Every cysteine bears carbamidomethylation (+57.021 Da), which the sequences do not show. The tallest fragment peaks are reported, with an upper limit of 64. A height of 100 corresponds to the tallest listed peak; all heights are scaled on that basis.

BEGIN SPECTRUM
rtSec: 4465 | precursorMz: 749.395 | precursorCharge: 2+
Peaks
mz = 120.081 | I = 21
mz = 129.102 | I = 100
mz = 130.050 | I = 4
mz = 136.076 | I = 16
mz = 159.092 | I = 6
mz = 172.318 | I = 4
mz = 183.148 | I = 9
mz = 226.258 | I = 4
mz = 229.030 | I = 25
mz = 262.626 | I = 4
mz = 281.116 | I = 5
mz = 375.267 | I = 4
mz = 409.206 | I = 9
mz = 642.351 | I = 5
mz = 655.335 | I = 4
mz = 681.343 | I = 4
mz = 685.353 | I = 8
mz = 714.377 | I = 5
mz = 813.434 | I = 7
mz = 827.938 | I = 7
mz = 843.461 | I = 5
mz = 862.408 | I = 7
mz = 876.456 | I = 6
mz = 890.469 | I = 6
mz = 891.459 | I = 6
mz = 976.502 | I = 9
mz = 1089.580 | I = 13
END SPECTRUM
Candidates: {"KVVEDIEYLKFD": "strong"}
Explained intensity: 29% | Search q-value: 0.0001 | Protein: NADH dehydrogenase [ubiquinone] 1 alpha subcomplex subunit 10, mitochondrial (NDUFA10, O95299) | Species: Homo sapiens | Observed mass: 1496.775 Da | Order not fixed by the main ion series: K1-E7, F11-D12
Ion assignments: 120.081 [imm F]; 136.076 [imm Y]; 281.116 [y2]; 409.206 [y3]; 685.353 [y5]; 813.434 [b7]; 976.502 [b8]; 1089.580 [b9]

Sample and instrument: The sample is from Homo sapiens. Sample conditions: material: frontal cortex; clinical group: Alzheimer's disease. Digestion of the proteins employed Lys-N. Instrument: Orbitrap Eclipse, HCD.